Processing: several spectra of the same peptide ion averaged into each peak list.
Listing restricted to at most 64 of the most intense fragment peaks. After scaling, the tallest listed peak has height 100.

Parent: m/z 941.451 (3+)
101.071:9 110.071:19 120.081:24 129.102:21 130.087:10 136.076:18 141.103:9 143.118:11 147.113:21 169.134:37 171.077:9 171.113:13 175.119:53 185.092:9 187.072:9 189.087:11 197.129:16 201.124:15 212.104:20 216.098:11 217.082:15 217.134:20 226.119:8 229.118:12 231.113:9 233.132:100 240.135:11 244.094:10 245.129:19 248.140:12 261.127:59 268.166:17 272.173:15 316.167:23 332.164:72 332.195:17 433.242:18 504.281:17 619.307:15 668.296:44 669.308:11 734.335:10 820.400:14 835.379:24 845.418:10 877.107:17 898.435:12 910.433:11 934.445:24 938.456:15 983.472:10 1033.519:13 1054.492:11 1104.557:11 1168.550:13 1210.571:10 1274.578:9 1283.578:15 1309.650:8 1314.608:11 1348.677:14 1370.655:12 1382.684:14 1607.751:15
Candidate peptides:
  M(ox)IAVTTTSGTGSEVTPFAVVTDDATGQK and a sodium ion in place of a proton (+21.982 Da), position not fixed by the fragments (confidence 99%)
Taxon: Escherichia coli
Assignments: 101.071 [Imm-Q], 120.081 [Imm-F], 129.102 [y1-18], 130.087 [y1-17], 147.113 [y1], 197.129 [b2-64], 216.098 [int(GTG)], 233.132 [a2], 261.127 [b2], 268.166 [b3-64], 316.167 [int(PFA)], 332.164 [b3], 332.195 [y3], 433.242 [y4], 504.281 [y5], 619.307 [y6], 734.335 [y7], 835.379 [y8], 934.445 [y9], 1033.519 [y10], 1104.557 [y11], 1210.571 [b13-64], 1348.677 [y13]

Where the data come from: Organism(s): Escherichia coli. MS2 fragmentation method: HCD.